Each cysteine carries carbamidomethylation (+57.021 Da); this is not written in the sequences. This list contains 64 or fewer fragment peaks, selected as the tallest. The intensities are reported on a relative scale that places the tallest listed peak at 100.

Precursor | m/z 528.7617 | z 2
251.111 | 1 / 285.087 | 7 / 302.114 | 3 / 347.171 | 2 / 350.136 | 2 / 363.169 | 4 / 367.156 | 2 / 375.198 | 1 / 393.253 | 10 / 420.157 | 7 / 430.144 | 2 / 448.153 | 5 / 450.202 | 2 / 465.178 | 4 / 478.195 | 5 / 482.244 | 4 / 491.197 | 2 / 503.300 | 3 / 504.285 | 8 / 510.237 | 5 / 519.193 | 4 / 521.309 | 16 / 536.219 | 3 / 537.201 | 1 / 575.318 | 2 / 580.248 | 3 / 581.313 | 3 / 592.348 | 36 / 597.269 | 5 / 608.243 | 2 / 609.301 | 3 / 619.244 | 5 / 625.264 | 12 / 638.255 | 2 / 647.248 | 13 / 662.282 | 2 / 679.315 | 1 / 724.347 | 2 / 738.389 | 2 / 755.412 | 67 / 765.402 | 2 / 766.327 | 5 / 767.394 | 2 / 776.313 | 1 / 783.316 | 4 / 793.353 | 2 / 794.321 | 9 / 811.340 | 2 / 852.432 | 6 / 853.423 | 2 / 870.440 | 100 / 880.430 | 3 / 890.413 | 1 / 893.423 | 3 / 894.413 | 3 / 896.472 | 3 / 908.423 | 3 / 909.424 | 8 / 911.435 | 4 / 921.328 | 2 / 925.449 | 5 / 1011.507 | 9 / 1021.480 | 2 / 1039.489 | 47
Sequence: WDYAQFVK
Confidence: 0.99
Mods: none
Molecular formula: C52H69N11O13
Theoretical neutral mass: 1055.5076 Da
Mass error: +1.1 ppm
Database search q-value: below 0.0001
Protein: Proteasome subunit beta (AM587_10010161, W2MSG2)
Position in protein: 215-222
Organism: Phytophthora nicotianae
Stretches of unproven order: V7-K8
What each peak is:
251.111 | 1 [?] / 285.087 | 7 [?] / 302.114 | 3 [b2] / 347.171 | 2 [AQF internal] / 350.136 | 2 [DYA internal] / 363.169 | 4 [YAQ internal] / 367.156 | 2 [?] / 375.198 | 1 [?] / 393.253 | 10 [y3] / 420.157 | 7 [?] / 430.144 | 2 [?] / 448.153 | 5 [?] / 450.202 | 2 [?] / 465.178 | 4 [b3] / 478.195 | 5 [DYAQ internal] / 482.244 | 4 [?] / 491.197 | 2 [?] / 503.300 | 3 [y4-H2O] / 504.285 | 8 [y4-NH3] / 510.237 | 5 [YAQF internal] / 519.193 | 4 [?] / 521.309 | 16 [y4] / 536.219 | 3 [b4] / 537.201 | 1 [?] / 575.318 | 2 [y5-NH3] / 580.248 | 3 [?] / 581.313 | 3 [?] / 592.348 | 36 [y5] / 597.269 | 5 [?] / 608.243 | 2 [?] / 609.301 | 3 [?] / 619.244 | 5 [?] / 625.264 | 12 [?] / 638.255 | 2 [?] / 647.248 | 13 [b5-NH3] / 662.282 | 2 [?] / 679.315 | 1 [?] / 724.347 | 2 [?] / 738.389 | 2 [y6-NH3] / 755.412 | 67 [y6] / 765.402 | 2 [?] / 766.327 | 5 [?] / 767.394 | 2 [?] / 776.313 | 1 [?] / 783.316 | 4 [?] / 793.353 | 2 [?] / 794.321 | 9 [b6-NH3] / 811.340 | 2 [b6] / 852.432 | 6 [y7-H2O] / 853.423 | 2 [y7-NH3] / 870.440 | 100 [y7] / 880.430 | 3 [?] / 890.413 | 1 [?] / 893.423 | 3 [?] / 894.413 | 3 [?] / 896.472 | 3 [?] / 908.423 | 3 [?] / 909.424 | 8 [?] / 911.435 | 4 [?] / 921.328 | 2 [?] / 925.449 | 5 [?] / 1011.507 | 9 [?] / 1021.480 | 2 [?] / 1039.489 | 47 [?]

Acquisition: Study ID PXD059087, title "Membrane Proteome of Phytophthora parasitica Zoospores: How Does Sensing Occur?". Sample: Phytophthora nicotianae. Peptides were produced with trypsin as the protease. Spectra from timsTOF Pro.